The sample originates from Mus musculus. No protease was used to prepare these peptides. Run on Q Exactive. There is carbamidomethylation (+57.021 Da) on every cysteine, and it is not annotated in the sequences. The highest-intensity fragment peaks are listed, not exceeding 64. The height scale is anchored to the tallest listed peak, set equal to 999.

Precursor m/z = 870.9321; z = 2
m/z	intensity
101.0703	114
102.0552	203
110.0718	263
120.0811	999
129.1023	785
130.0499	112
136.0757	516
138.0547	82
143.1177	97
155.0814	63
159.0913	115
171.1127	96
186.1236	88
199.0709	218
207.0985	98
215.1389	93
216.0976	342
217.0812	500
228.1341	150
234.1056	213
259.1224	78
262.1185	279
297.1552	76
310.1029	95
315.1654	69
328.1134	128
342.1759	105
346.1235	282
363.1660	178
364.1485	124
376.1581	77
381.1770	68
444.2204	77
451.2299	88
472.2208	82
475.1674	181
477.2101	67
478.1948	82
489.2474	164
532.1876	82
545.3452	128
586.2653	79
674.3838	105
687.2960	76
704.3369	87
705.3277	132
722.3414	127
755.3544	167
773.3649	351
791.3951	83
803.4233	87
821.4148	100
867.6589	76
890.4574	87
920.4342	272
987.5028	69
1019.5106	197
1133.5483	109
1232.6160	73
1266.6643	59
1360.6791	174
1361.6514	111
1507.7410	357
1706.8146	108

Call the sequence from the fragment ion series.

A precursor at m/z 870.9321 with charge 2+ means a neutral mass of 1739.850 Da.

Here is the y series, read from the C-terminus and starting from water plus a proton (19.018):
y2 234.1056: +215.0878 = a gap, perhaps N + T, or Q + S
y3 381.1770: +147.0714 = F
y? 722.3414: +341.1644 = a gap (residues unknown)
y? 821.4148: +99.0734 = V
From the final y ion to the full peptide (MH+): 919.44 = a gap (residues unknown)

Starting from a proton (1.007), the b series reads from the N-terminus:
b1 130.0499: +129.0426 = a gap consistent with E
b2 217.0812: +87.0313 = S
b3 346.1235: +129.0423 = E
b4 475.1674: +129.0439 = E
b5 532.1876: +57.0202 = G
b7 773.3649: +241.1773 = a gap, perhaps K + L/I
b8 920.4342: +147.0693 = F
b9 1019.5106: +99.0764 = V
b? 1133.5483: +114.0377 = a gap consistent with N, or G + G
b? 1360.6791: +227.1308 = a gap, perhaps A + R, or L/I + N, or Q + V
b? 1507.7410: +147.0619 = F
MH+ minus water minus the last b ion: 215.11 = a gap, perhaps N + T, or Q + S

Putting the steps together: <gap 129.0426>SEEG<gap 241.1773>FV<gap 114.0377><gap 227.1308>F<gap 215.0878>. This is not a full sequence.

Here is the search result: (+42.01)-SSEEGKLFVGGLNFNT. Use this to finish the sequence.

The gap of 129.0426 is (+42.01)-S, calculated 129.043.
The gap of 241.1773 is KL, calculated 241.179.
The gap of 114.0377 is GG, calculated 114.043.
The gap of 227.1308 is LN, calculated 227.127.
The gap of 215.0878 is NT, calculated 215.091.
Total: 1739.837 Da calculated, 1739.850 Da from the precursor.

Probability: 0.90
Fragment annotation: y2 +NT 234.1056 | y3 +F 381.1770 | y7 722.3414 | y8 +V 821.4148 | b1 +(+42.01)-S 130.0499 | b2 +S 217.0812 | b3 +E 346.1235 | b4 +E 475.1674 | b5 +G 532.1876 | b7 +KL 773.3649 | b8 +F 920.4342 | b9 +V 1019.5106 | b11 +GG 1133.5483 | b13 +LN 1360.6791 | b14 +F 1507.7410 | y2-18 216.0976 | y3-18 363.1660 | y3-17 364.1485 | y4-18 477.2101 | y4-17 478.1948 | y7-18 704.3369 | y7-17 705.3277 | b2-18 199.0709 | b3-18 328.1134 | b7-18 755.3544 | a1 102.0552 | GL-28 internal 143.1177 | GL internal 171.1127 | GK internal 186.1236 | LN internal 228.1341 | NF internal 262.1185 | EGK-18 internal 297.1552 | EGK internal 315.1654 | GGLN internal 342.1759 | NFN internal 376.1581 | LNFN internal 489.2474 | imm F 120.0811